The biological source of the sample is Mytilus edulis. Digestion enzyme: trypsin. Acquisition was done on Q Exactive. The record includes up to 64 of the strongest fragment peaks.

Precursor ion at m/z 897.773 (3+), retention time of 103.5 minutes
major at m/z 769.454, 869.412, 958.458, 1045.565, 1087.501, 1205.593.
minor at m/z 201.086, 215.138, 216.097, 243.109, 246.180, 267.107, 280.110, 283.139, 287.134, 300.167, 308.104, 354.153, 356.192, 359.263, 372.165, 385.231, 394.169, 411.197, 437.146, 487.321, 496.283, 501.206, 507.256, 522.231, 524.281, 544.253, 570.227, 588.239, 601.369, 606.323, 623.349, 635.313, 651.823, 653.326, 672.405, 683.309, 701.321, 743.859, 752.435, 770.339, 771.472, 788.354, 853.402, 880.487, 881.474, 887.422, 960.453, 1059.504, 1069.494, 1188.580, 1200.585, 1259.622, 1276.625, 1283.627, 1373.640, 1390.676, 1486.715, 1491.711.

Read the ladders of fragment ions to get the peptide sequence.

Precursor at m/z 897.773 and 3+, hence neutral mass 2690.297 Da.

From a start of water plus a proton (19.018), the y ions read from the C-terminal end:
y2 246.180: +227.162 = a gap (could be K + V, in either order)
y3 359.263: +113.083 = L/I
y4 487.321: +128.058 = Q
y5 601.369: +114.048 = N
y6 672.405: +71.036 = A
y7 769.454: +97.049 = P
y9 1045.565: +276.111 = a gap (could be E + F, in either order)
y10 1205.593: +160.028 = C(+57.02)
y11 1276.625: +71.032 = A
y12 1390.676: +114.051 = N
y13 1491.711: +101.035 = T
Delta (MH+ - last y): 1199.59 = a stretch of undetermined residues

The b ions, taken from the N-terminus, build up from a proton (1.007):
b ion 372.165: +371.158 = a stretch of undetermined residues
b ion 501.206: +129.041 = E
b ion 588.239: +87.033 = S
b ion 701.321: +113.082 = L/I
b ion 788.354: +87.033 = S
b ion 887.422: +99.068 = V
b ion 958.458: +71.036 = A
b ion 1087.501: +129.043 = E
b ion 1200.585: +113.084 = L/I
b ion 1486.715: +286.130 = a stretch of undetermined residues

Putting the steps together: <gap 371.158>ESLSVAELTNAC(cam)<gap 276.111>PANQL<gap 227.162>. This is not a full sequence. Any L could be I.

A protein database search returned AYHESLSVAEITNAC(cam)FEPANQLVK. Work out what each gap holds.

371.158 Da is AYH, whose residues add up to 371.159.
276.111 Da is FE, whose residues add up to 276.111.
227.162 Da is VK, whose residues add up to 227.163.
The peptide's calculated mass is 2690.301 Da.

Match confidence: high
Fragment matches: 246.180 y(2); 359.263 y(3); 487.321 y(4); 601.369 y(5); 672.405 y(6); 769.454 y(7); 385.231 y(7)^2; 1045.565 y(9); 1205.593 y(10); 1276.625 y(11); 1390.676 y(12); 1491.711 y(13); 372.165 b(3); 501.206 b(4); 588.239 b(5); 701.321 b(6); 788.354 b(7); 887.422 b(8); 958.458 b(9); 1087.501 b(10); 544.253 b(10)^2; 1200.585 b(11); 1486.715 b(14); 743.859 b(14)^2; 880.487 y(8)-18; 881.474 y(8)-17; 1373.640 y(12)-17; 354.153 b(3)-18; 570.227 b(5)-18; 683.309 b(6)-18; 770.339 b(7)-18; 869.412 b(8)-18; 1069.494 b(10)-18; 1283.627 b(12)-18; 1059.504 a(10); 201.086 internal-AE; 215.138 internal-IT; 216.097 internal-TN; 243.109 internal-NQ; 267.107 internal-HE; 280.110 internal-C(cam)F-28; 283.139 internal-PAN; 287.134 internal-TNA; 308.104 internal-C(cam)F; 356.192 internal-NQL; 411.197 internal-PANQ; 437.146 internal-C(cam)FE; 524.281 internal-PANQL; 623.349 internal-PANQLV